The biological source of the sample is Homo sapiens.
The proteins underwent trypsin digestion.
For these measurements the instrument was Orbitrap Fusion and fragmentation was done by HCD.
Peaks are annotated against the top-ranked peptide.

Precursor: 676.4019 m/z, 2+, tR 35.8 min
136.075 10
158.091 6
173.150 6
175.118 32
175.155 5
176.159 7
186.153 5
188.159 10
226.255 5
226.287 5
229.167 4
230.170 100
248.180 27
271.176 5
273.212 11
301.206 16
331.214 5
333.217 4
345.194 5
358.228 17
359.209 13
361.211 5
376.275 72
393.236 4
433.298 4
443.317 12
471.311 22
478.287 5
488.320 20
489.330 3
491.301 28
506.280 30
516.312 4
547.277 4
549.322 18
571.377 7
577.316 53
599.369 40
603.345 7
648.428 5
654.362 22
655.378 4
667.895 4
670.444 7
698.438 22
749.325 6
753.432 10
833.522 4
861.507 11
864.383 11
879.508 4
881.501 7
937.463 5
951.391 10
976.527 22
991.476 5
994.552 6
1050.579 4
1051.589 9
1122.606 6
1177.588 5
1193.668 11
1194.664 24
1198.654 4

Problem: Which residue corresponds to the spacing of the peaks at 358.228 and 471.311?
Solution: Measured gap 113.083 versus residue mass 113.084: a match to leucine or isoleucine (L/I).

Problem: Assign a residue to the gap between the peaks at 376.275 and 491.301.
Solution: Observed 115.026, residue mass 115.027, matched to asparagine (N) with deamidation.

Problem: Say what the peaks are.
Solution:
y1	376.275
y2	491.301
y3	654.362
y4	753.432
y7	1051.589
b1	301.206
b2	358.228
b3	471.311
b4	599.369
b5	698.438
b6	861.507
b7	976.527
a1	273.212
a3	443.317
a4	571.377
a5	670.444
immonium Y	136.075
cleaved tag	230.170

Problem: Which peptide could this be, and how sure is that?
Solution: [TMT6plex]-AGLQVYN[Deamidated]K[TMT6plex] - firm

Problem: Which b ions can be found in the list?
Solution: b1, b2, b3, b4, b5, b6 and b7.

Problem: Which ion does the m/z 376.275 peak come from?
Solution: The peak at m/z 376.275 belongs to y1, i.e. the last residue (K), charge 1+.